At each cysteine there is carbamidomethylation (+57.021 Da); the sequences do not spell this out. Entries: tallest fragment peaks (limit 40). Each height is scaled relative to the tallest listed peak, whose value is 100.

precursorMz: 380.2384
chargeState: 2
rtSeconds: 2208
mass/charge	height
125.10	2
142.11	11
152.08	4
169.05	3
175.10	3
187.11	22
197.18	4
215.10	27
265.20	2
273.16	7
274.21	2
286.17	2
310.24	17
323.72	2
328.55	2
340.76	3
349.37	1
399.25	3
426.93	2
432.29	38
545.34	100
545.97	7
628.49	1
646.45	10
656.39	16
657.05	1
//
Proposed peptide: LTLASVR (secure, 99%)
Modifications: none | Formula: C33H62N10O10 | Calculated mass: 758.4650 Da | Explained intensity: 79% | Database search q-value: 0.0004 | Measured neutral mass: 758.462 Da | Residues whose order the peaks leave open: S5-V6
Identified fragments: y1 175.10, y4 432.29, y5 545.34, y5(2+) 273.16, y6 646.45, b2 215.10, b4 399.25, b2-18 197.18, b3-18 310.24, a2 187.11

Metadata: Organisms in this study: Mus musculus and Rattus norvegicus. Conditions of this sample: material: brain membrane fraction; treatment: affinity purification with anti-NRX1-3; method: Orbitrap Elite, CID top10. Proteolytic enzyme: trypsin. Fragmented by CID. Low-resolution MS/MS; allow 0.5 m/z on fragment masses.